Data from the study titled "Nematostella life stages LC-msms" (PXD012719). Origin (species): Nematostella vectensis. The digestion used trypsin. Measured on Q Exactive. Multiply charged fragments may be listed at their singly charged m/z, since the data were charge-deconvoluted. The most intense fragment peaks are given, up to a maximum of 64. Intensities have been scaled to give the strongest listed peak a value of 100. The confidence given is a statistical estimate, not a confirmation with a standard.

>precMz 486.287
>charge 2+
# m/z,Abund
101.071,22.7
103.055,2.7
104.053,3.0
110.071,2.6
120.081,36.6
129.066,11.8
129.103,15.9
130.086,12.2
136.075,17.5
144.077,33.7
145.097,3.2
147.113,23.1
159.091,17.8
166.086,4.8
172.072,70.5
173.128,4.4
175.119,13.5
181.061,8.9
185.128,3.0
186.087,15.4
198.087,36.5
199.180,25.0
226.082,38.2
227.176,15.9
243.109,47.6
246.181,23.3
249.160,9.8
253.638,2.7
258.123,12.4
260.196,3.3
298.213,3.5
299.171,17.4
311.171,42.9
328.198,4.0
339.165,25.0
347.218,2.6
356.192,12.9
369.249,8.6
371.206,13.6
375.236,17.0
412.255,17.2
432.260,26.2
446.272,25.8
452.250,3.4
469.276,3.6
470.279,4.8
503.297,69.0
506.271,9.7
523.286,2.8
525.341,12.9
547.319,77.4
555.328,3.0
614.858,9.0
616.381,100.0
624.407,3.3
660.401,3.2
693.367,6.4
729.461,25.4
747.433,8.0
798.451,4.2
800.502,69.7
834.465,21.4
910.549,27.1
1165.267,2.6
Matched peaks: 147.113 y(1) +K; 246.181 y(2) +V; 432.260 y(3) +W; 503.297 y(4) +A; 616.381 y(5) +L; 729.461 y(6) +L; 800.502 y(7) +A; 172.072 b(1) +(+43.01)-Q; 243.109 b(2) +A; 356.192 b(3) +L; 469.276 b(4) +L; 129.103 y(1)-18; 130.086 y(1)-17; 226.082 b(2)-17; 339.165 b(3)-17; 452.250 b(4)-17; 523.286 b(5)-17; 144.077 a(1); 328.198 a(3); 185.128 internal AL; 199.180 internal LL-28; 227.176 internal LL; 258.123 internal AW; 298.213 internal ALL; 369.249 internal ALLA; 371.206 internal LAW; 470.279 internal LAWV; 101.071 imm. Q; 159.091 imm. W
Putative IDs:
  (+43.01)-QALLAWVK: leaning